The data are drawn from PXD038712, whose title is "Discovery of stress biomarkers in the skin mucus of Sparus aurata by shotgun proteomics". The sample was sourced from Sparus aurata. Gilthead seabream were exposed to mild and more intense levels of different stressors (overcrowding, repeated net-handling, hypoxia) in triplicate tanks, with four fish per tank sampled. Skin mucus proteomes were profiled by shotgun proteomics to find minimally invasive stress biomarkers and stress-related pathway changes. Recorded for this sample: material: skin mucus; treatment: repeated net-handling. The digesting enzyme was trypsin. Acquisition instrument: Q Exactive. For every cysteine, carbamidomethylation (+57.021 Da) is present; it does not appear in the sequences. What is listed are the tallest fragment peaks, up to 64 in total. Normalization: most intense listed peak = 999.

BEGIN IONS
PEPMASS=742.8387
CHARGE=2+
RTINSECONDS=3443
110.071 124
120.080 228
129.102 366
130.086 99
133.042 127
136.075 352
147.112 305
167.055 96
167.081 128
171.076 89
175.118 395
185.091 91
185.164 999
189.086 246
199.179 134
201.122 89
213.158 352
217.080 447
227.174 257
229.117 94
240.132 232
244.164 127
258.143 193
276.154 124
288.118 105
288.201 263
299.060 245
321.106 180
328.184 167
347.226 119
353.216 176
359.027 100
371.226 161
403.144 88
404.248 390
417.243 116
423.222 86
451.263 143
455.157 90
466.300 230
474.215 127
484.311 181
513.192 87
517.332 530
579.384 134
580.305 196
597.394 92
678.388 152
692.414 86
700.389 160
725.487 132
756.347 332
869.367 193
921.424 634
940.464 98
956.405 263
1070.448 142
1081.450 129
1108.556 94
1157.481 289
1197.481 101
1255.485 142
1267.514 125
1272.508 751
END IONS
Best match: VLDSNSCEYELR (very high, 99%)
Mods: only the fixed ones | Formula: C61H97N17O24S | Precursor error: +1.0 ppm | Matched intensity: 34% | Species: Sparus aurata | Neutral mass: 1483.663 Da
Annotated peaks: 175.118 [y1], 288.201 [y2], 417.243 [y3], 580.305 [y4], 956.405 [y7], 1070.448 [y8], 1157.481 [y9], 1272.508 [y10], 213.158 [b2], 328.184 [b3], 1255.485 [y10-NH3], 185.164 [a2], 133.042 [imm C(cam)], 136.075 [imm Y]
Apparently also in the isolation window: SEADCPEEDYLR (2+), giving 217.080 [b2], 288.118 [b3], 403.144 [b4], 451.263 [y3], 921.424 [y7], 1081.450 [y8], 1267.514 [y10]